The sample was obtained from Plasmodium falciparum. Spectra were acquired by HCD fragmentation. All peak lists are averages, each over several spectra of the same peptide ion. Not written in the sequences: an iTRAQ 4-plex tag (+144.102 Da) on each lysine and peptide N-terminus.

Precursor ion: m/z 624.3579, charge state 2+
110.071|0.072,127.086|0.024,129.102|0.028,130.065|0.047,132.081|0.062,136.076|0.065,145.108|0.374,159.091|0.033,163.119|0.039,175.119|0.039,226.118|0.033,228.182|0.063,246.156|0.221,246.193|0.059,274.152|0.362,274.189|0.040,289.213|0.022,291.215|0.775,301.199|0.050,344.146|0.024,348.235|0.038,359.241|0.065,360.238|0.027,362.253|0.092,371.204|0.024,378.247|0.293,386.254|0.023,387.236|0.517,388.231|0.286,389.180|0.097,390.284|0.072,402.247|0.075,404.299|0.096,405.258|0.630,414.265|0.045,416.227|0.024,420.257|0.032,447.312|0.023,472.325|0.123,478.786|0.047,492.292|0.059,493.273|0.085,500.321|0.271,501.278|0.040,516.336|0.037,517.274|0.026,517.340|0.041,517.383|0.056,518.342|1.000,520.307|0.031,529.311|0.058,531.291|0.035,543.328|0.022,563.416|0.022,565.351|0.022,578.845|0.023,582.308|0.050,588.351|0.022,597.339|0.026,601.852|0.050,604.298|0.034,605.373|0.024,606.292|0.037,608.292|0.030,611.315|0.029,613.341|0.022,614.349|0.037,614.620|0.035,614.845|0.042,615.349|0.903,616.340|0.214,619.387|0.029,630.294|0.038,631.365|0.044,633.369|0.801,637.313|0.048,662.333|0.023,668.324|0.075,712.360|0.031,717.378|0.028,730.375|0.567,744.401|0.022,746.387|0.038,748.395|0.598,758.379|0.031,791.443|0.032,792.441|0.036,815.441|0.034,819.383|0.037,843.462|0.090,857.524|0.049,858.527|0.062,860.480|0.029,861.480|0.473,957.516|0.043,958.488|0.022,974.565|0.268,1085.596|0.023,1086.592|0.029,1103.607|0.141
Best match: EIIDDINK
Est. probability: 0.99
Modifications: only the fixed ones
Calculated monoisotopic mass: 1246.7013 Da
Bond coverage: 7 of 7
Fragment matches: 291.215 -> y1, 405.258 -> y2, 518.342 -> y3, 633.369 -> y4, 748.395 -> y5, 861.480 -> y6, 974.565 -> y7, 274.152 -> b1, 387.236 -> b2, 500.321 -> b3, 615.349 -> b4, 730.375 -> b5, 843.462 -> b6, 274.189 -> y1-NH3, 388.231 -> y2-NH3, 616.340 -> y4-NH3, 597.339 -> b4-H2O, 712.360 -> b5-H2O, 246.156 -> a1, 359.241 -> a2, 472.325 -> a3, 344.146 -> internal-IDD, 145.108 -> cleaved tag, 360.238 -> a2 iso1